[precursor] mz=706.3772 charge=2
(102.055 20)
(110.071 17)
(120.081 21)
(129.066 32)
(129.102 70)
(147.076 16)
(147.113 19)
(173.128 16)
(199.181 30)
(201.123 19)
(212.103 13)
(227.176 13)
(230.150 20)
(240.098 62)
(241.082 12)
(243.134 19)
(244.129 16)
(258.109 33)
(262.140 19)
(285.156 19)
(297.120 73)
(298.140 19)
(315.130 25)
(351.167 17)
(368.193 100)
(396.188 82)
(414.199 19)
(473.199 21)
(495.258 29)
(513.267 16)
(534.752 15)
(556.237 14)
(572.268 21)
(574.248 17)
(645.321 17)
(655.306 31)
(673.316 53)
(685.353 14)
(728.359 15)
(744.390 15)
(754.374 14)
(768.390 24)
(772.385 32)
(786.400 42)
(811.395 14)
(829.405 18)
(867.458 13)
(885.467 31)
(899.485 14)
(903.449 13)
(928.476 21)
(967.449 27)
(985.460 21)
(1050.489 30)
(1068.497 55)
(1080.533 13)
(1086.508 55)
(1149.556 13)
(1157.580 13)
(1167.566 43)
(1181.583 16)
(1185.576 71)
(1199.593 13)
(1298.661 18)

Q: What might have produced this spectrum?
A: [Glu->pyro-Glu]-EQGVVNDKDTVII (confidence 99%)

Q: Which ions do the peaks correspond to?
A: 102.06 is immonium E | 212.10 is a2 | 227.18 is y2-H2O | 240.10 is b2 | 285.16 is int(QGV) | 297.12 is b3 | 368.19 is a4 | 396.19 is b4 | 473.20 is int(NDKD) | 495.26 is b5 | 534.75 is b10^2+ | 899.49 is y8-H2O | 967.45 is b9 | 1050.49 is b10-H2O | 1068.50 is b10 | 1149.56 is b11-H2O | 1167.57 is b11

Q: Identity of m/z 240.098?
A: The ion b2 accounts for m/z 240.098: the first 2 residues (EQ), charge 1+.

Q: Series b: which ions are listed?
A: b2, b3, b4, b5, b9, b10 and b11.